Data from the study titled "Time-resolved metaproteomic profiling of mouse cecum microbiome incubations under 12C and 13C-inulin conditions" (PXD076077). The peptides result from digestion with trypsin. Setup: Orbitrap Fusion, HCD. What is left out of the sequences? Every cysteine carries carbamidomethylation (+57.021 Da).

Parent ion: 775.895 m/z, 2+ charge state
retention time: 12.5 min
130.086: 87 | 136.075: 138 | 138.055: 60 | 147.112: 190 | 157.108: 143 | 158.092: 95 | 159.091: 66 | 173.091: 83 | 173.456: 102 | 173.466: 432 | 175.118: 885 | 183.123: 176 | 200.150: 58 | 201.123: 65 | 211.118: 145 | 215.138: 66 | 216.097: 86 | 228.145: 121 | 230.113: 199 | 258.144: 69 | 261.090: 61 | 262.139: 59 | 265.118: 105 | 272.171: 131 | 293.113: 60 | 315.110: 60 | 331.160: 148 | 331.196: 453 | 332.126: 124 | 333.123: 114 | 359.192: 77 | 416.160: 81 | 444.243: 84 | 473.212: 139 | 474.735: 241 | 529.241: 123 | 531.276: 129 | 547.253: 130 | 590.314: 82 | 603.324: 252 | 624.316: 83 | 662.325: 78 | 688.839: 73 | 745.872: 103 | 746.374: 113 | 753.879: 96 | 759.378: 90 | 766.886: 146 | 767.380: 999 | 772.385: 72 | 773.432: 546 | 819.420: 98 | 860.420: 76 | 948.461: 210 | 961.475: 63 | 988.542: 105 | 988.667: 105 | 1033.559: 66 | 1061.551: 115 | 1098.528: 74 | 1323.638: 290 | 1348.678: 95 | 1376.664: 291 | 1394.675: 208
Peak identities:
175.118  y1 +R
603.324  y4 +IWE
860.420  y6 +QE
961.475  y7 +T
1098.528  y8 +H
1323.638  y10 +PQ
662.325  y10^2+
1394.675  y11 +A
228.145  b2 +RA
590.314  b5 +PQH
819.420  b7 +TQ
948.461  b8 +E
474.735  b8^2+
1061.551  b9 +I
531.276  b9^2+
624.316  b10^2+ +W
1376.664  b11 +E
688.839  b11^2+
157.108  y1-H2O
158.092  y1-NH3
473.212  y3-NH3
211.118  b2-NH3
200.150  a2
1348.678  a11
766.886  prec-H2O^2+
767.380  prec-NH3^2+
230.113  int(TQ)
159.091  imm. W
Plausible peptides:
- RAPQHTQEIWER | 99%
PTMs: none; Calculated monoisotopic mass: 1549.7750 Da; Backbone bonds with an ion: 10 of 11; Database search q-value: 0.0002; Observed mass: 1549.775 Da